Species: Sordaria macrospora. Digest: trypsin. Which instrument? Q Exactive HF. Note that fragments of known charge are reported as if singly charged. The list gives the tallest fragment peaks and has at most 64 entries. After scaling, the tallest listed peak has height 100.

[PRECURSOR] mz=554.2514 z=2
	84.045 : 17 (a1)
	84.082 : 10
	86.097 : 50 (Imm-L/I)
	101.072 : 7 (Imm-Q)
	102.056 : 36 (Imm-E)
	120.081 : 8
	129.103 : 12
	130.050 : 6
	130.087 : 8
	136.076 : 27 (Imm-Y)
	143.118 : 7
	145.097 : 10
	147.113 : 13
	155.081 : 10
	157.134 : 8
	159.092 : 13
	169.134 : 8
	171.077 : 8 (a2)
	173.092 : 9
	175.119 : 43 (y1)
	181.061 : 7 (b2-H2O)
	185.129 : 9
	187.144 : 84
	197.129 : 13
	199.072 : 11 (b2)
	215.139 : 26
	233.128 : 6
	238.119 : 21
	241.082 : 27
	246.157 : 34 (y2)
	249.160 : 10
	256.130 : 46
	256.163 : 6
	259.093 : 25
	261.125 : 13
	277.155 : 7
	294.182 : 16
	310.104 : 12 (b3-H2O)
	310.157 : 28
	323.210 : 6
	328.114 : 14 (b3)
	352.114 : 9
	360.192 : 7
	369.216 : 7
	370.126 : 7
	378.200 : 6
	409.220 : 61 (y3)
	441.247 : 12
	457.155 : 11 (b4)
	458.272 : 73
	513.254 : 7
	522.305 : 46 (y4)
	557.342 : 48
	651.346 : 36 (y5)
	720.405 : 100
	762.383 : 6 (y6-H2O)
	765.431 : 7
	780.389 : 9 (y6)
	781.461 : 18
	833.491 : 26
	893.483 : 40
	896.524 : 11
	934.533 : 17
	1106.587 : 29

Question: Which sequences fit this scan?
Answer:
* [-17.0265]-QSEEELYAR: 99%